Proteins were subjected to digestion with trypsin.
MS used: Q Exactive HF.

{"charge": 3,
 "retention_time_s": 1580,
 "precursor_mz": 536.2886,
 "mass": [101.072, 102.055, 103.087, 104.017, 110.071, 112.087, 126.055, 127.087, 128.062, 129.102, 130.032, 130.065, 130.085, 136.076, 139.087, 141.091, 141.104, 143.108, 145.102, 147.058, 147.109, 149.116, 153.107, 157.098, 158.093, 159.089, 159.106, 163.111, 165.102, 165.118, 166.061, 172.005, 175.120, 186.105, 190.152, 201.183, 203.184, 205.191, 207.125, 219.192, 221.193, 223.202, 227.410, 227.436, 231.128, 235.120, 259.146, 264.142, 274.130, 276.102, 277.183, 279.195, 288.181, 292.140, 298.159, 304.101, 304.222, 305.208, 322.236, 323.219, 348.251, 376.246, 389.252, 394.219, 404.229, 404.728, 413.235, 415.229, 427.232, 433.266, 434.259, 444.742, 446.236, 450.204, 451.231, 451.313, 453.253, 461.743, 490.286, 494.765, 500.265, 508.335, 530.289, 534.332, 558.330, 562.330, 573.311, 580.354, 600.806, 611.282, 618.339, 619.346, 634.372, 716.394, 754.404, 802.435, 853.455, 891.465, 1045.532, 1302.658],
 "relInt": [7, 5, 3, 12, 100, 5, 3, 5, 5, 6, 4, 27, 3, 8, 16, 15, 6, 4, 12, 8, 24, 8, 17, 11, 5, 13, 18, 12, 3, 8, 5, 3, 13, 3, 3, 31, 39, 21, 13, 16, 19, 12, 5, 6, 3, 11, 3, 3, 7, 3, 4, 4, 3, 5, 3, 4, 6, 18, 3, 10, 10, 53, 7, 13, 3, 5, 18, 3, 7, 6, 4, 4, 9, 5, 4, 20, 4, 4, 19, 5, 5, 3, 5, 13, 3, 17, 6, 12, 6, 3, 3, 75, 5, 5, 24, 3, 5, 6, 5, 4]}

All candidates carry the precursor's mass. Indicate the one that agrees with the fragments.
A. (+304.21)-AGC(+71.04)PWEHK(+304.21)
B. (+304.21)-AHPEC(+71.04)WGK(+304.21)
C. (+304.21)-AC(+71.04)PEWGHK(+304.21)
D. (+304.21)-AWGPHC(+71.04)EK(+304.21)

Pick D, (+304.21)-AWGPHC(+71.04)EK(+304.21). Matched fragment ions of the b and y series: 3 for A, 3 for B, 2 for C and 13 for D.

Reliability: 0.90
Peaks accounted for:
* 102.055 = immonium E
* 110.071 = immonium H
* 159.089 = immonium W
* 292.140 = internal GPH
* 305.208 = whole tag
* 348.251 = a1
* 376.246 = b1
* 427.232 = b5++
* 446.236 = y4++
* 451.313 = y1
* 494.765 = y5++
* 530.289 = parent-H2O+++
* 534.332 = a2
* 562.330 = b2
* 580.354 = y2
* 619.346 = b3
* 716.394 = b4
* 754.404 = y3
* 853.455 = b5
* 891.465 = y4
* 1045.532 = y6